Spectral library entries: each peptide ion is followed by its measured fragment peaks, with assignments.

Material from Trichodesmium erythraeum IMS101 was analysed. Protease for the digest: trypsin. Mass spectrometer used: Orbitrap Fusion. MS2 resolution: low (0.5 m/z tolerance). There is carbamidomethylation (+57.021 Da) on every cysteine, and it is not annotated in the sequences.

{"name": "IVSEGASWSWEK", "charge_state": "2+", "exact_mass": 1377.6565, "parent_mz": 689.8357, "data": [[130.13, 7, "y1-NH3"], [147.09, 8, "y1"], [159.13, 10, "imm. W"], [183.13, 8], [185.14, 100, "a2"], [186.14, 11], [187.09, 7], [189.10, 8], [213.10, 38, "b2"], [217.10, 13], [228.18, 7], [231.15, 7], [256.11, 8], [258.19, 10, "y2-H2O"], [274.06, 19], [276.19, 10, "y2"], [282.17, 8, "b3-H2O"], [284.06, 6], [286.11, 6], [298.12, 7], [300.07, 8, "b3"], [316.15, 6], [327.10, 8], [345.17, 9], [356.09, 6], [359.95, 7], [369.14, 6], [396.14, 8], [399.13, 6], [403.09, 6], [414.14, 7], [442.12, 6], [462.20, 24, "y3"], [463.19, 7, "y3 isotope"], [549.21, 38, "y4"], [550.22, 15, "y4 isotope"], [582.21, 8], [589.22, 6], [600.23, 10], [687.34, 6], [735.30, 21, "y5"], [736.30, 9, "y5 isotope"], [741.25, 6], [804.25, 9, "y6-H2O"], [812.31, 12, "b8-H2O"], [813.35, 10], [817.28, 6], [822.32, 33, "y6"], [823.30, 11, "y6 isotope"], [827.42, 8], [893.40, 14, "y7"], [894.33, 6, "y7 isotope"], [911.40, 8], [912.32, 7], [950.44, 38, "y8"], [951.36, 20, "y8 isotope"], [1074.38, 8], [1079.37, 15, "y9"], [1148.40, 8, "y10-H2O"], [1166.43, 87, "y10"], [1167.43, 44, "y10 isotope"], [1168.47, 10], [1187.44, 6], [1265.49, 6, "y11"]]}
Match probability: 0.99